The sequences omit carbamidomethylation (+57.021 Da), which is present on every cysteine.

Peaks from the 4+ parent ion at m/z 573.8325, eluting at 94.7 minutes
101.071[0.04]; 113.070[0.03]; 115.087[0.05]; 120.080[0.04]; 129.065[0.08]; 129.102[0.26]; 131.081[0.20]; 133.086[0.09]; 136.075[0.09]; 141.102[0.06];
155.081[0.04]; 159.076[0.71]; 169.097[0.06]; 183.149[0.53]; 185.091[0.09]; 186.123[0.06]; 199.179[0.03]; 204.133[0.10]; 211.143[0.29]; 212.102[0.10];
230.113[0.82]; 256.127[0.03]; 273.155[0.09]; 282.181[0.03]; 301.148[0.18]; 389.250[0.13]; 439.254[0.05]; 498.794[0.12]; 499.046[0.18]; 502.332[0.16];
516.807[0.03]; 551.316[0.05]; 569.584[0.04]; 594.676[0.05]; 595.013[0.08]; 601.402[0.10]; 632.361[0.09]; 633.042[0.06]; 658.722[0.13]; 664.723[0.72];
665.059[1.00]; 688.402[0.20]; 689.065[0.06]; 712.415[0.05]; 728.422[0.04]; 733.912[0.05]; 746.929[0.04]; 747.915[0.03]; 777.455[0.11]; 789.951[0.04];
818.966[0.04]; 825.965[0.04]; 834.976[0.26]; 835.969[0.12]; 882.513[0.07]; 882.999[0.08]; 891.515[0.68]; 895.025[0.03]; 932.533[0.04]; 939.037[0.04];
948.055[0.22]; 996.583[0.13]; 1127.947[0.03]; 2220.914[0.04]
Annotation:
ion	m/z
y2 +GK	204.133
y4 +GK	389.250
y5 +L	502.332
y6 +V	601.402
y14²⁺	777.455
y15²⁺ +D	834.976
y16²⁺ +I	891.515
y16³⁺	594.676
y17²⁺ +I	948.055
y18²⁺ +P	996.583
y18³⁺	664.723
y19³⁺ +A	688.402
b2 +TG	159.076
b3 +A	230.113
b4 +A	301.148
y1-H2O	129.102
y2-H2O	186.123
y15-H2O²⁺	825.965
y16-H2O²⁺	882.513
y16-NH3²⁺	882.999
b3-H2O	212.102
a2	131.081
a4	273.155
internal GA-CO	101.071
internal GA	129.065
internal AP-CO	141.102
internal AP	169.097
internal PI-CO	183.149
internal PI	211.143
internal API	282.181
internal PIID	439.254
imm(Y)	136.075
y16³⁺+i	595.013
y18³⁺+i	665.059
Candidates:
#1 TGAAPIIDVVRSGYYKVLGKGK - confident
Mods: none
Precursor error: +0.3 ppm
Bond coverage: 11 of 21
From protein: Large ribosomal subunit protein uL15 (RPL27A, P46776)
Residues: 95-116
Residues whose order the peaks leave open: T1-G2, V9-K16, G19-K20, G21-K22

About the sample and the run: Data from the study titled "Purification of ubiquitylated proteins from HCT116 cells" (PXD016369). Organism(s): Homo sapiens. Recorded for this sample: strain: HCT116; material: cells; health: colon carcinoma; treatment: untreated; dose: 0 M; time: 0 min; extract: di-Gly peptide enrichment of TUBE-captured ubiquitylated proteins. Proteolysis was carried out with trypsin. The mass spectrometer used for acquisition was Q Exactive.